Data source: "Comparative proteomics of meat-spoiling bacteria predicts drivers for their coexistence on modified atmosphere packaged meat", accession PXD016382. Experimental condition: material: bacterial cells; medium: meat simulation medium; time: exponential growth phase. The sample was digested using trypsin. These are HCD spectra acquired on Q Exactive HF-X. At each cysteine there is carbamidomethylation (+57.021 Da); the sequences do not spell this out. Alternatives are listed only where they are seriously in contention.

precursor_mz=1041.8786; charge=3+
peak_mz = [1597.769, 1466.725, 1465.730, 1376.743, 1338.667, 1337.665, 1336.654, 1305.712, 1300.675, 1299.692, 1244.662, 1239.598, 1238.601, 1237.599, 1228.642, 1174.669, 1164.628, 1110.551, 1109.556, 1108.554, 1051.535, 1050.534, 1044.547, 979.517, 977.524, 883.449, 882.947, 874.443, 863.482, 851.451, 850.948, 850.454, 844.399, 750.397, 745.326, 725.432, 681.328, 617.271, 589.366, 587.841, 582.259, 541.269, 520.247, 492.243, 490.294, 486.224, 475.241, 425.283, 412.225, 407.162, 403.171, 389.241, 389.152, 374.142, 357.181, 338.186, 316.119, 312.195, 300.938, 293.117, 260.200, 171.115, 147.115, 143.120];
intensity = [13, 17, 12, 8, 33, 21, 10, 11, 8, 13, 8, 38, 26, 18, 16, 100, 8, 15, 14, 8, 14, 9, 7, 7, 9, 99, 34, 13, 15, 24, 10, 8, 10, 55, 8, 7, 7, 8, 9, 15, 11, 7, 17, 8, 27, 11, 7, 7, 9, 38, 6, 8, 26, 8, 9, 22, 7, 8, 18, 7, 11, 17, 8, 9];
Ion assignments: 147.115 (y1), 750.397 (y6), 863.482 (y7), 1174.669 (y10), 587.841 (y10^2), 1305.712 (y11), 1376.743 (y12), 293.117 (b2), 407.162 (b3), 520.247 (b4), 1044.547 (b9), 1244.662 (b11), 874.443 (b15^2), 389.152 (b3-H2O), 312.195 (internal PTL), 403.171 (internal CIE), 412.225 (internal PADK), 425.283 (internal PTLL), 475.241 (internal PMFV)
Possible peptides:
1. EYNLPADKISITCIEAMPTLLPMFVEK (very likely, 90%)
Chemical formula: C141H227N31O42S3
Order not shown by the fragments: E1-Y2, P5-I9, S10-I11, T12-E15, P18-L20, P22-E26